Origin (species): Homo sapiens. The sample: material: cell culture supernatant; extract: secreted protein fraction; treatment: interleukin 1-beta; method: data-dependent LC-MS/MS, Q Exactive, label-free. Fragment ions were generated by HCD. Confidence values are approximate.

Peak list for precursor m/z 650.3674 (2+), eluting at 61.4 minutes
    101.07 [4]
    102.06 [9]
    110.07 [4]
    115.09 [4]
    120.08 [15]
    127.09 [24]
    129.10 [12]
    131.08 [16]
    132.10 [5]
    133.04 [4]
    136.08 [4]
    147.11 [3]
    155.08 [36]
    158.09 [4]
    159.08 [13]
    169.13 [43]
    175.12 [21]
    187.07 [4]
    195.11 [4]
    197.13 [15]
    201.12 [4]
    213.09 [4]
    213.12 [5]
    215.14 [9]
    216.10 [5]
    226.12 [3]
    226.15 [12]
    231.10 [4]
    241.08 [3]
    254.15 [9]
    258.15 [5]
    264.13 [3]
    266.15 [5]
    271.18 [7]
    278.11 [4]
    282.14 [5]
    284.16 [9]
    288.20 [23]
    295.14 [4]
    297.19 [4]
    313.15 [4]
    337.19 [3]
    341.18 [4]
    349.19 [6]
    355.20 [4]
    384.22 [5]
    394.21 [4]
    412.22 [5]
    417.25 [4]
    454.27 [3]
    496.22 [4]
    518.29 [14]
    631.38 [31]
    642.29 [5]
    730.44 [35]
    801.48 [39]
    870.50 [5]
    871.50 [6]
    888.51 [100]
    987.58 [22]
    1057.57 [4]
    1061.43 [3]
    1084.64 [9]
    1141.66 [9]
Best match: SAGPVSAVLTELR (99%)
PTMs: none
Chemical formula: C56H98N16O19
Monoisotopic mass: 1298.7194 Da
Matched intensity: 81%
Species: Homo sapiens
Interpreted peaks: E immonium 102.06 | int(GP-CO) 127.09 | a2 131.08 | int(GP) 155.08 | y1-NH3 158.09 | b2 159.08 | int(PV-CO) 169.13 | y1 175.12 | int(PV) 197.13 | int(TE-H2O) 213.09 | int(LT) 215.14 | b3 216.10 | int(AGP) 226.12 | int(TE) 231.10 | int(GPV) 254.15 | int(VSA) 258.15 | int(PVS-H2O) 266.15 | y2-NH3 271.18 | int(PVS) 284.16 | y2 288.20 | b4-H2O 295.14 | b4 313.15 | int(GPVS) 341.18 | int(PVSA) 355.20 | a5 384.22 | b5-H2O 394.21 | b5 412.22 | y3 417.25 | int(PVSAV) 454.27 | y4 518.29 | y5 631.38 | y6 730.44 | y7 801.48 | y8-H2O 870.50 | y8 888.51 | y9 987.58 | y10 1084.64 | y11 1141.66